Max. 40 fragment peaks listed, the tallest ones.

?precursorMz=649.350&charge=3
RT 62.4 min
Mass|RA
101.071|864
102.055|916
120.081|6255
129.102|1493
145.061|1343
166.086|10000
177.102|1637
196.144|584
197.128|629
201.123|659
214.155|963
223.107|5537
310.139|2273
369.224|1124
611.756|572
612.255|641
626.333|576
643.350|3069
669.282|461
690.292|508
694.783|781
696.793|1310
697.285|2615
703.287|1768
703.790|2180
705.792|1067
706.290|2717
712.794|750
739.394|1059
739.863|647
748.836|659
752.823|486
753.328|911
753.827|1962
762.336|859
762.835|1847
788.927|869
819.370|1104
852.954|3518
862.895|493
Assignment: QLGAVERPLDQLQEPPR (confidence 90%)
PTMs: none
Chemical formula: C84H140N26O27
Calculated monoisotopic mass: 1945.0381 Da
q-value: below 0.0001
Measured neutral mass: 1945.028 Da
Order not fixed by the main ion series: Q1-L2, G3-A4, E6-L12, Q13-E14, P15-R17
Labelled peaks:
ion	m/z
y3 +PPR	369.224
y5 +QE	626.333
y12++	739.394
y13++ +V	788.927
y15++ +GA	852.954
a1	101.071
a2	214.155
precursor-H2O+++	643.350
Imm-E	102.055

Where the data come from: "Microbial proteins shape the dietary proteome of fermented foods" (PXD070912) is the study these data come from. Conditions of this sample: material: tempeh; extract: SDS lysate, S-Trap tryptic peptides. The protein sample was treated with trypsin for digestion. The instrument was Orbitrap Exploris 480, and the fragmentation method was HCD.